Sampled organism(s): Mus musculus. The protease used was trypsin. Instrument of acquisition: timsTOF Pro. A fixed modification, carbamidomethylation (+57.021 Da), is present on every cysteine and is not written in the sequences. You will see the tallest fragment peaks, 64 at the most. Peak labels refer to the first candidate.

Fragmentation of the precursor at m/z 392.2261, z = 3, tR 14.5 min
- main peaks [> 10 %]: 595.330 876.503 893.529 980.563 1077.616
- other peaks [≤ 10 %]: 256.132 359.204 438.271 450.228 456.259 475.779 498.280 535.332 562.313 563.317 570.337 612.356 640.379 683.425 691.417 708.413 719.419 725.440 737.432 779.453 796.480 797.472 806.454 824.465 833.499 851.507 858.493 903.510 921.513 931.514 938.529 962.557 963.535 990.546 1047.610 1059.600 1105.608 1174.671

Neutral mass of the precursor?
1173.656 Da, which is the difference m/z − 1.00728 multiplied by 3.

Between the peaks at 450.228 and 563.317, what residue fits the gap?
With a residue mass of 113.084, leucine or isoleucine (L/I) matches the gap of 113.089.

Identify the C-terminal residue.
Arginine (R).

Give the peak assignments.
m/z 359.204: y(3)+
m/z 612.356: y(5)+
m/z 725.440: y(6)+
m/z 796.480: y(7)+
m/z 893.529: y(8)+
m/z 980.563: y(9)+
m/z 1077.616: y(10)+
m/z 450.228: b(5)+
m/z 563.317: b(6)+
m/z 498.280: y(4)-NH3+
m/z 595.330: y(5)-NH3+
m/z 708.413: y(6)-NH3+
m/z 779.453: y(7)-NH3+
m/z 876.503: y(8)-NH3+
m/z 962.557: y(9)-H2O+
m/z 963.535: y(9)-NH3+
m/z 1059.600: y(10)-H2O+
m/z 1174.671: precursor+
m/z 535.332: int PALPR

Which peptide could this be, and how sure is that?
PPSPALPRPSR
Reliability: firm, 99%

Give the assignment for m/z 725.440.
At m/z 725.440: y(6)+, corresponding to the last 6 residues (LPRPSR), charge 1+.

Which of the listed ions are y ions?
y3, y5, y6, y7, y8, y9 and y10.